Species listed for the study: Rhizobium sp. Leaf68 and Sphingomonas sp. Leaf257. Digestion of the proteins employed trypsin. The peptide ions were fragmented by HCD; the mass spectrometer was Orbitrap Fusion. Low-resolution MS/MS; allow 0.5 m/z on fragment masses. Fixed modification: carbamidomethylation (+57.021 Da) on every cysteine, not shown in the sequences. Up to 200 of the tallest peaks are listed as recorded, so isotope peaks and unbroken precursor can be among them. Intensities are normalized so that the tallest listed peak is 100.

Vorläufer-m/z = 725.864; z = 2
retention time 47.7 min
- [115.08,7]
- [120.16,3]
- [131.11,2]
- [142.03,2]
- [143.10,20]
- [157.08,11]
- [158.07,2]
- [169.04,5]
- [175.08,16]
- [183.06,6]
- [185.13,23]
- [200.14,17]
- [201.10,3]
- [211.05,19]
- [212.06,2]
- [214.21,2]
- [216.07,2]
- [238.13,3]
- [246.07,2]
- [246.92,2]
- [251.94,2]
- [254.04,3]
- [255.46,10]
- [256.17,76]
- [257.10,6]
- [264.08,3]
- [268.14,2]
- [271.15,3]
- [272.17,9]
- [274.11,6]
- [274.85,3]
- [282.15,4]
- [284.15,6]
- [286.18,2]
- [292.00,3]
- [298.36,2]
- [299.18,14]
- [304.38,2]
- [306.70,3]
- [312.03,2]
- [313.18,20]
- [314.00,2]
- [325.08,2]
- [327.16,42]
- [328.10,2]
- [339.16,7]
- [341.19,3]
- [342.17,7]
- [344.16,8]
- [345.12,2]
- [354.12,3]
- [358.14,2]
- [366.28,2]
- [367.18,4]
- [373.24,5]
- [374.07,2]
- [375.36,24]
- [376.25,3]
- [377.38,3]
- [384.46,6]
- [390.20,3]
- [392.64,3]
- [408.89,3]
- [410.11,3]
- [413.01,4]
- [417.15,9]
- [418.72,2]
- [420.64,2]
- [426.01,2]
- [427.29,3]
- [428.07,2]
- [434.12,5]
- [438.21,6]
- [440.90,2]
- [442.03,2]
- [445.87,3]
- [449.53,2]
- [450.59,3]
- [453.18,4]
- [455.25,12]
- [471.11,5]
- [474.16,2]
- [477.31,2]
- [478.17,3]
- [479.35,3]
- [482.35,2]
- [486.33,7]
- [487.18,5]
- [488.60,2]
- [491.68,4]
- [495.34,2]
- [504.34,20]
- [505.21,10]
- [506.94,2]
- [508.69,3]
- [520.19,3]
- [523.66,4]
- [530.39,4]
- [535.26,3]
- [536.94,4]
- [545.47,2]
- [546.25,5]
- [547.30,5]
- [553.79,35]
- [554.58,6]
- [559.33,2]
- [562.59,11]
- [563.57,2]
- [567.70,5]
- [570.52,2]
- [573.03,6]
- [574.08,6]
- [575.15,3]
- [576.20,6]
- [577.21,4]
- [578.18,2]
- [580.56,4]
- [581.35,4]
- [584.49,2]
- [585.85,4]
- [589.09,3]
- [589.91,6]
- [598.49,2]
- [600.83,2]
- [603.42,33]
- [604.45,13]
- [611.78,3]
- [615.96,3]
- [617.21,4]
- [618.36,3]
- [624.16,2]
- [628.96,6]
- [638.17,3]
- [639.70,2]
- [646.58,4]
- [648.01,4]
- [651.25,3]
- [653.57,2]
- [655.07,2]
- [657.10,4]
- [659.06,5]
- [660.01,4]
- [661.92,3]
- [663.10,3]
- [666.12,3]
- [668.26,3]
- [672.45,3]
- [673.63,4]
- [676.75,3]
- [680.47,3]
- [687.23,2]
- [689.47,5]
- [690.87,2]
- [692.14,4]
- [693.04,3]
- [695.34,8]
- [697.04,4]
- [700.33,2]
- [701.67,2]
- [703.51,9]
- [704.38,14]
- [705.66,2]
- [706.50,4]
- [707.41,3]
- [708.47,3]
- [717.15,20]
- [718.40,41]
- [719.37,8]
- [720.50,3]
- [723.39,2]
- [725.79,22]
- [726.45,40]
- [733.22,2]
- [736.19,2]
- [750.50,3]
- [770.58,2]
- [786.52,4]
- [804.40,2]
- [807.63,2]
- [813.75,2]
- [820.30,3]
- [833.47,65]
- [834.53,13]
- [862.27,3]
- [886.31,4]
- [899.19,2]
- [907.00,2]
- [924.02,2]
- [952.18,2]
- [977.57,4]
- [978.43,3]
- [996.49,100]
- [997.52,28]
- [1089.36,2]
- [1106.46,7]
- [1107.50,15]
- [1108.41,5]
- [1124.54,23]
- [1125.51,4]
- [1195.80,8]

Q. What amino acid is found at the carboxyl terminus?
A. Arginine, symbol R.

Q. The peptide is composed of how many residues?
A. Residues: 13.

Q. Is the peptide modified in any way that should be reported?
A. None to report.

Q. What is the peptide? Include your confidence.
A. AALAQYDDVETVR [confident, 99%]

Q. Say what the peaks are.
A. 175.08 y1 | 375.36 y3 | 504.34 y4 | 603.42 y5 | 718.40 y6 | 833.47 y7 | 417.15 y7++ | 996.49 y8 | 1124.54 y9 | 143.10 b2 | 256.17 b3 | 327.16 b4 | 455.25 b5 | 157.08 y1-H2O | 486.33 y4-H2O | 1107.50 y9-NH3 | 553.79 y9-H2O++ | 115.08 a2 | 299.18 a4 | 427.29 a5 | 717.15 parent-H2O++ | 376.25 y3 isotope | 604.45 y5 isotope | 719.37 y6 isotope | 834.53 y7 isotope | 997.52 y8 isotope | 1108.41 y9-NH3 isotope | 1125.51 y9 isotope

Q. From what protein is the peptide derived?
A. Putative pyruvate, phosphate dikinase regulatory protein (N4G62_10650, A0ABU5LRW7, Sphingomonas sanguinis), residues 24 to 36; the same sequence is also encoded elsewhere (other genes: 2).

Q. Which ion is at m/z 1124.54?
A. m/z 1124.54 is y9: the last 9 residues (QYDDVETVR), charge 1+.